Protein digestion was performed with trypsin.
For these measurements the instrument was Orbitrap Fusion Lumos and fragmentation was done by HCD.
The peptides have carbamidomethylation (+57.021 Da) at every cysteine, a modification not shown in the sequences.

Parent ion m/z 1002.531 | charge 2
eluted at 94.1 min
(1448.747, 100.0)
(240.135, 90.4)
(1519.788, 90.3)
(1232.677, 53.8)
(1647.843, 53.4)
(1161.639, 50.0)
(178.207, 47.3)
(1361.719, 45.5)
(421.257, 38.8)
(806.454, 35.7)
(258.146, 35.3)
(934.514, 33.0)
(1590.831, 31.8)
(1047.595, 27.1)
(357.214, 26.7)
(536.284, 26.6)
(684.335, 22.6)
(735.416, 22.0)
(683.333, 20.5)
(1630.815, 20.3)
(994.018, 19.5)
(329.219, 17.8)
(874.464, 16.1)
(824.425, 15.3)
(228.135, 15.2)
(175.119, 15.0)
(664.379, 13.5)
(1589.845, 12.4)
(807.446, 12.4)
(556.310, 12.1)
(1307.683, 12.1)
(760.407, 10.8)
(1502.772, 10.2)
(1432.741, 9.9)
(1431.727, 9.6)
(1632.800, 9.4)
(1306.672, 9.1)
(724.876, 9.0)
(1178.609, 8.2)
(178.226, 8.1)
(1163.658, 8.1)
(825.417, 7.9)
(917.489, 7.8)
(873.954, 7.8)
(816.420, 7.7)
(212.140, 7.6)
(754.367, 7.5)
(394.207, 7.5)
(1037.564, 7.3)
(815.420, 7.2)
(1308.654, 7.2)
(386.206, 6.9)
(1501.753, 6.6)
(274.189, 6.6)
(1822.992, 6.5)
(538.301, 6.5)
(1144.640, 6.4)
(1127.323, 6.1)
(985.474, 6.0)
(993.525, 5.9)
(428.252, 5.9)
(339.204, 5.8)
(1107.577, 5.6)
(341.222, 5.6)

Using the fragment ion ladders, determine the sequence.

The precursor is at m/z 1002.531, its charge is 2+, and its neutral mass is 2003.047 Da.

From the C-terminus, the y series, with water plus one proton (19.018) as its origin:
y1 175.119: +156.101 = R
y2 274.189: +99.070 = V
y3 421.257: +147.068 = F
y4 536.284: +115.027 = D
y5 664.379: +128.095 = K
y6 735.416: +71.037 = A
y7 806.454: +71.038 = A
y8 934.514: +128.060 = Q
y9 1047.595: +113.081 = L/I
y10 1161.639: +114.044 = N
y11 1232.677: +71.038 = A
y12 1361.719: +129.042 = E
y13 1448.747: +87.028 = S
y14 1519.788: +71.041 = A
y15 1647.843: +128.055 = Q
The whole peptide (MH+) lies 356.21 above the last y ion, matching a gap, not read here

b ladder as read from the N-terminus, with a proton (1.007) as the base:
b? 258.146: +257.139 = perhaps E + K, or R + T (order unknown)
b? 357.214: +99.068 = V
b? 556.310: +199.096 = perhaps A + Q (order unknown)

Result: {257.139}VQASEANLQAAKDFVR, incomplete where a mass is shown. I and L are not distinguished.

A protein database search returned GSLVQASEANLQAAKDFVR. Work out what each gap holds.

257.139: GSL, 257.138 by calculation
Calculated mass 2003.044 Da; observed 2003.047 Da.

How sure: 99%
Fragment ions: 175.119 -> y1, 228.135 -> internal-VQ, 240.135 -> b3-H2O, 258.146 -> b3, 274.189 -> y2, 329.219 -> a4, 339.204 -> b4-H2O, 341.222 -> internal-LVQ, 357.214 -> b4, 386.206 -> internal-VQAS, 421.257 -> y3, 428.252 -> internal-SLVQ, 536.284 -> y4, 538.301 -> b6-H2O, 556.310 -> b6, 664.379 -> y5, 724.876 -> y13(2+), 735.416 -> y6, 754.367 -> b8-H2O, 806.454 -> y7, 815.420 -> y15-H2O(2+), 824.425 -> y15(2+), 825.417 -> b9-H2O, 873.954 -> y16(2+), 874.464 -> y16(2+) iso1, 917.489 -> y8-NH3, 934.514 -> y8, 993.525 -> parent-H2O(2+), 994.018 -> parent-NH3(2+), 1047.595 -> y9, 1161.639 -> y10, 1232.677 -> y11, 1361.719 -> y12, 1431.727 -> y13-NH3, 1432.741 -> y13-NH3 iso1, 1448.747 -> y13, 1502.772 -> y14-NH3, 1519.788 -> y14, 1630.815 -> y15-NH3, 1647.843 -> y15